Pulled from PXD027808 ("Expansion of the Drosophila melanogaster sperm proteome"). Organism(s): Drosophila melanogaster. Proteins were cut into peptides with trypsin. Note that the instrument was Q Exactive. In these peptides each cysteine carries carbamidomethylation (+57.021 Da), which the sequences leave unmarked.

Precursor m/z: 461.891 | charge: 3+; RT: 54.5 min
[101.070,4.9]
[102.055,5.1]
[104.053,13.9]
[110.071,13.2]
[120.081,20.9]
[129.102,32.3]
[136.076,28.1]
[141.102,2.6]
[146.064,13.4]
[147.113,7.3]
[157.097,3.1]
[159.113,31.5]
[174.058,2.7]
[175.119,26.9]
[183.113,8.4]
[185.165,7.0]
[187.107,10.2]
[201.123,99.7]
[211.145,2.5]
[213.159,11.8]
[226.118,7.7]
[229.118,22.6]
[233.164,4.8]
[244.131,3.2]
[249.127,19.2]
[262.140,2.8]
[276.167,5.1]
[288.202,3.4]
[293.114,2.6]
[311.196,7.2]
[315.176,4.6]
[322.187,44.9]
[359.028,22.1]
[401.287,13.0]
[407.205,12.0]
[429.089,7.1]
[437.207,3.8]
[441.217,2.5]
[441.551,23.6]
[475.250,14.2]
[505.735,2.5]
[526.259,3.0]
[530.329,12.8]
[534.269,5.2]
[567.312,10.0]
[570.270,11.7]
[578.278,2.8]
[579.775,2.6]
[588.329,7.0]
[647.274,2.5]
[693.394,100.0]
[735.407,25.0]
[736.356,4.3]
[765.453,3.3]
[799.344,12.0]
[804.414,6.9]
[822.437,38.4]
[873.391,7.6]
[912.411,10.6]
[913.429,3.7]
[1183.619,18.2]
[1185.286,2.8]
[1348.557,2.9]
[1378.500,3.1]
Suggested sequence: DIDKLNDYMTR
Assignment confidence: 0.99
Competing matches: none
Explained intensity: 28% | Backbone bonds with an ion: 6 of 10 | From protein: Cilia- and flagella-associated protein 43 (Dmel\CG17687, Q9VU57) | Position in protein: 1154-1164 | Observed mass: 1382.651 Da | Stretches of unproven order: D1-I2, D3-L5, N6-D7
Labelled peaks: y1 at 175.119, y2 at 276.167, y3 at 407.205, y4 at 570.270, y6 at 799.344, y9^2+ at 578.278, b2 at 229.118, b5-18 at 567.312, a2 at 201.123, Imm-M at 104.053, Imm-Y at 136.076
Another precursor seems to contribute: VEYELLR/2 at m/z 461.25, with y2 at 288.202, y3 at 401.287, y4 at 530.329, y5 at 693.394, y6 at 822.437